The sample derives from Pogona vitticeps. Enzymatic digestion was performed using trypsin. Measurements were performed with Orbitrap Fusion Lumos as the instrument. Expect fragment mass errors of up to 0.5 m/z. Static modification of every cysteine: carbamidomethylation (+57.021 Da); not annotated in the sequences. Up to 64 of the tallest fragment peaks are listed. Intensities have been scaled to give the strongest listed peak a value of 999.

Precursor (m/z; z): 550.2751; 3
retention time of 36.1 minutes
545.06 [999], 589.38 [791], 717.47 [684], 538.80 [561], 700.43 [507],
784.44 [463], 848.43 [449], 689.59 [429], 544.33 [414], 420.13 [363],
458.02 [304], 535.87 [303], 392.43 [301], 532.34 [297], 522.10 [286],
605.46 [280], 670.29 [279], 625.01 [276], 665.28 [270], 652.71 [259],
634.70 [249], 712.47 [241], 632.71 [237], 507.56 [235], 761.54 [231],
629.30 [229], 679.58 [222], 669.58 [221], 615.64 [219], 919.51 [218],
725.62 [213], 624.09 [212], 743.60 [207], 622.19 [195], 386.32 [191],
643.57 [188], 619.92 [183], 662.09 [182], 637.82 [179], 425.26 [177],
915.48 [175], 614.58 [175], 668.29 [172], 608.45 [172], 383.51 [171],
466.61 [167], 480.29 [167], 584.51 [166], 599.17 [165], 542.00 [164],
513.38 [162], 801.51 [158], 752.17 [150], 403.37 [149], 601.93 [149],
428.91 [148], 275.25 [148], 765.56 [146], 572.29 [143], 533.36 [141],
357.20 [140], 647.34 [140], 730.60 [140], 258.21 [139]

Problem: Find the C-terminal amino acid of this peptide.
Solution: It is lysine (K).

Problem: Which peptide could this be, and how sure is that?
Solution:
1) QKKESEAMQWQQK (99%)

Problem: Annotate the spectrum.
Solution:
* 589.38 = y(4)+
* 717.47 = y(5)+
* 848.43 = y(6)+
* 544.33 = parent-H2O+++
* 458.02 = b(8)-H2O++
* 392.43 = b(7)-H2O++
* 919.51 = y(7)+
* 624.09 = b(10)++ or y(10)-H2O++
* 801.51 = b(7)+
* 752.17 = b(12)++ or y(12)-H2O++
* 403.37 = y(3)+
* 275.25 = y(2)+

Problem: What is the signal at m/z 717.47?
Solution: m/z 717.47 corresponds to y(5)+, i.e. the last 5 residues (QWQQK), charge 1+.

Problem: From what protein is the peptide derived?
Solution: Moesin (MSN, A0ABM5EVX4), residues 436 to 448.

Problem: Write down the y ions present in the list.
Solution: y2, y3, y4, y5, y6 and y7.

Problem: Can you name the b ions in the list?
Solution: b7.